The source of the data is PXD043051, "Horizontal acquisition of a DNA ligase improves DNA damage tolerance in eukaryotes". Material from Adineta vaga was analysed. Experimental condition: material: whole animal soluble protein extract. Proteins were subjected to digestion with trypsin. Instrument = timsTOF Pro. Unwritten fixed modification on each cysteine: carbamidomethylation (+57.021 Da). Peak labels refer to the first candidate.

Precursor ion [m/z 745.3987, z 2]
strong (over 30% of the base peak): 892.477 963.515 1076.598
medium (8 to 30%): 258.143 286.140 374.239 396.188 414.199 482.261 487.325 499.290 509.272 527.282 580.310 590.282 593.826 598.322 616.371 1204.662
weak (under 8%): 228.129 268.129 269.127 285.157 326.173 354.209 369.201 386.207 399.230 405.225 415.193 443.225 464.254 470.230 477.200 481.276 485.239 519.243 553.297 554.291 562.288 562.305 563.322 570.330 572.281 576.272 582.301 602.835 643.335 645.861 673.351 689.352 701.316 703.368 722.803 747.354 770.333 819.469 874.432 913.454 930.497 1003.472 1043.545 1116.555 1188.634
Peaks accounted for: y3 (374.239), y4 (487.325), y5 (616.371), y7 (892.477), y8 (963.515), y8^2+ (482.261), y9 (1076.598), y10 (1204.662), y10^2+ (602.835), b3 (286.140), b4 (414.199), b5 (527.282), b6 (598.322), b8 (874.432), b9 (1003.472), b10 (1116.555), y10-H2O^2+ (593.826), b3-H2O (268.129), b4-H2O (396.188), b5-H2O (509.272), b6-H2O (580.310), a3 (258.143), a4 (386.207), a5 (499.290), internal-GVQ (285.157), internal-AFEE (477.200), internal-FEEL (519.243)
Assignment: EGVQIAFEELVQK, probability 0.99
Modified residues: none
Elemental formula: C67H108N16O22
Theoretical neutral mass: 1488.7824 Da
Backbone bonds with an ion: 7 of 12
Observed mass: 1488.783 Da
Order not shown by the fragments: E1-V3, F7-E8, V11-K13